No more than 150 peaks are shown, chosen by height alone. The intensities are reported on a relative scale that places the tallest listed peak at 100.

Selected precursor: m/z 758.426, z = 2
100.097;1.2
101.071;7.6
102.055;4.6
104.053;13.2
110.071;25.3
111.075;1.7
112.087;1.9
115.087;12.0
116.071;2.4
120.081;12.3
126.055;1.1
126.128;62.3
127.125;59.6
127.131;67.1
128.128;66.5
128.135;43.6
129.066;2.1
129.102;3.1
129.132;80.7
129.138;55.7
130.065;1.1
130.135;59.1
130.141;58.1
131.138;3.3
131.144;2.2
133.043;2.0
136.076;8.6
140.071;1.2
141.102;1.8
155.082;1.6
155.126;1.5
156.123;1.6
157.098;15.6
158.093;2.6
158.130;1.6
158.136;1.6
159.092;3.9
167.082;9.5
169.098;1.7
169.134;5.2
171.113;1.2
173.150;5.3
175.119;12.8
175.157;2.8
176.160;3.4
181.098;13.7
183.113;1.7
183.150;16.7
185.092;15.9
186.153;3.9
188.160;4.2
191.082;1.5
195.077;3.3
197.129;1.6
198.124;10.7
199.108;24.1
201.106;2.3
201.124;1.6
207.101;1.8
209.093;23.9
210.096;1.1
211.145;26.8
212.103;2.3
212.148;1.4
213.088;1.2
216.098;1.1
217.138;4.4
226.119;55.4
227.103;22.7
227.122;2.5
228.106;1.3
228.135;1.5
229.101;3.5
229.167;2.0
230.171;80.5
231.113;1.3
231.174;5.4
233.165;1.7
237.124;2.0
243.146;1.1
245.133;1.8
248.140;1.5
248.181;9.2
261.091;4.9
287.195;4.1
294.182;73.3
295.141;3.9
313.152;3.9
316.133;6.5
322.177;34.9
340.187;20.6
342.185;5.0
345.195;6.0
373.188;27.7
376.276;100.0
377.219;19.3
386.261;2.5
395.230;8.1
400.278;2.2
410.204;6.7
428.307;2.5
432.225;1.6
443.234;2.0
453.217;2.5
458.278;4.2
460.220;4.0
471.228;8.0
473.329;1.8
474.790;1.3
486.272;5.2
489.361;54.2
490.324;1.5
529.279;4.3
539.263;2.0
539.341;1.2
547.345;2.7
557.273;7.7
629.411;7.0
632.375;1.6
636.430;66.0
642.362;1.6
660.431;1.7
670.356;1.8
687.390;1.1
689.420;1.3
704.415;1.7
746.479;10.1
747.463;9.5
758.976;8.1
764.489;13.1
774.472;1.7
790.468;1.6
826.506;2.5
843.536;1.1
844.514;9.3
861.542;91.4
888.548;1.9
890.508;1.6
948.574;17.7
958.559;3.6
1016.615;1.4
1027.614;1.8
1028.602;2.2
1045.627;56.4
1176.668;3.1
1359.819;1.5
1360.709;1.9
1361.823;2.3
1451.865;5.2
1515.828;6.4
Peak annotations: 101.07 is imm. Q, 102.06 is a1, 104.05 is imm. M, 120.08 is imm. F, 126.13 is reporter ion, 127.13 is reporter ion, 127.13 is reporter ion, 128.13 is reporter ion, 128.14 is reporter ion, 129.13 is reporter ion, 129.14 is reporter ion, 130.14 is reporter ion, 130.14 is reporter ion, 131.14 is reporter ion, 131.14 is reporter ion, 157.10 is int(PS-CO), 167.08 is int(PS-H2O), 183.15 is int(PL-CO), 185.09 is int(PS), 198.12 is int(PQ-CO), 199.11 is a2, 201.11 is int(MP-CO), 209.09 is b2-H2O, 210.10 is b2-H2O iso1, 211.15 is int(PL), 212.15 is int(PL) iso1, 217.14 is int(LM-CO), 226.12 is int(PQ), 227.10 is b2, 227.12 is int(PQ) iso1, 228.11 is b2 iso1, 229.10 is int(MP), 230.17 is intact tag, 231.17 is intact tag iso1, 245.13 is int(LM), 295.14 is int(SPQ-H2O), 313.15 is int(SPQ), 316.13 is int(MPS), 322.18 is b3-H2O, 340.19 is b3, 342.19 is int(PLM), 373.19 is int(PQF), 376.28 is y1, 410.20 is int(PSPQ), 443.23 is a4, 453.22 is b4-H2O, 460.22 is int(SPQF), 471.23 is b4, 474.79 is y6(2+), 486.27 is int(PQFI), 489.36 is y2, 557.27 is int(PSPQF), 636.43 is y3, 670.36 is int(PSPQFI), 746.48 is y4-H2O, 747.46 is y4-NH3, 764.49 is y4, 844.51 is y5-NH3, 861.54 is y5, 948.57 is y6, 1027.61 is y7-H2O, 1028.60 is y7-NH3, 1045.63 is y7, 1176.67 is y8
Sequence: EPLMPSPQFIK(+229.16) (prob. 99%)
Modified residues: a TMT 6/10/11-plex tag on K11
Formula: C68[13C]4H115N14[15N]O18S
Bond coverage: 9 of 10
Species: Homo sapiens
Precursor neutral mass: 1514.837 Da

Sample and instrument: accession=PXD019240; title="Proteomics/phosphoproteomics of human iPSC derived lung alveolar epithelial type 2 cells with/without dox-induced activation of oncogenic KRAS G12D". Material from Homo sapiens was analysed. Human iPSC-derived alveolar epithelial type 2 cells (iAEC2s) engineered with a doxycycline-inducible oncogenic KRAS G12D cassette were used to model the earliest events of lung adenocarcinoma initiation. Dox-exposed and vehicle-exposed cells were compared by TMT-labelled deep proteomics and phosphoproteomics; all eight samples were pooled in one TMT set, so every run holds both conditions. Experimental condition: strain: iPSC line with NKX2-1 GFP and SFTPC tdTomato reporters; material: iPSC-derived alveolar epithelial type 2 cells; genotype: doxycycline-inducible KRAS G12D in AAVS1; extract: whole proteome; tmt mix: doxycycline vs vehicle. Cleavage enzyme: trypsin. Data were collected on Q Exactive HF-X. Peaks come from MaxQuant's processed lists, in which most multiply charged fragments are given as 1+.